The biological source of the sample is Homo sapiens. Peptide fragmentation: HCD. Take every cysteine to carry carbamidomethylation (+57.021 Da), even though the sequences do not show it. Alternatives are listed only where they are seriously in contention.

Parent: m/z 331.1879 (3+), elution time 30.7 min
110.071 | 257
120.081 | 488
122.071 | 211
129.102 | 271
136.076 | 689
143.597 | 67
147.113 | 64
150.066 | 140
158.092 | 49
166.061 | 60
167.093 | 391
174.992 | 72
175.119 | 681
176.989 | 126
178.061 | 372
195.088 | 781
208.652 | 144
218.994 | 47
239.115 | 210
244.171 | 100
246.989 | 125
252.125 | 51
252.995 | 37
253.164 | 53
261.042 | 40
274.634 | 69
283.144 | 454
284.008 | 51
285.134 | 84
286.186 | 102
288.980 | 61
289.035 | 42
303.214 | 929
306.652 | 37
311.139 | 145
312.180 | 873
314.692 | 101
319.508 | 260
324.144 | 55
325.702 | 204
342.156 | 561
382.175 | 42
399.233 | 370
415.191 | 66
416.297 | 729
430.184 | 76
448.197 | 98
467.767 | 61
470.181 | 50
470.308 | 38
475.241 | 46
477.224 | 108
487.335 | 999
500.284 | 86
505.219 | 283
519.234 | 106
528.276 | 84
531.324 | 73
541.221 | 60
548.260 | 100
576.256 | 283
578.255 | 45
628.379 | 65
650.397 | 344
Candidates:
- GHFYALKR	99%
Elemental formula: C47H70N14O10; Organism: Homo sapiens; Precursor neutral mass: 990.542 Da; Residues the ladder does not order: none
What each peak is: H immonium at 110.071; F immonium at 120.081; Y immonium at 136.076; y2-17^2 at 143.597; y1-17 at 158.092; a2 at 167.093; y1 at 175.119; b2 at 195.088; y3^2 at 208.652; y4^2 at 244.171; int(FY-28) at 283.144; int(HF) at 285.134; y2-17 at 286.186; y2 at 303.214; int(FY) at 311.139; y7^3 at 312.180; b3-18 at 324.144; y5^2 at 325.702; b3 at 342.156; int(FYA) at 382.175; y6^2 at 399.233; y3 at 416.297; int(HFY) at 448.197; y7^2 at 467.767; y4-17 at 470.308; a4 at 477.224; y4 at 487.335; b4 at 505.219; int(HFYA) at 519.234; a5 at 548.260; b5 at 576.256; y5 at 650.397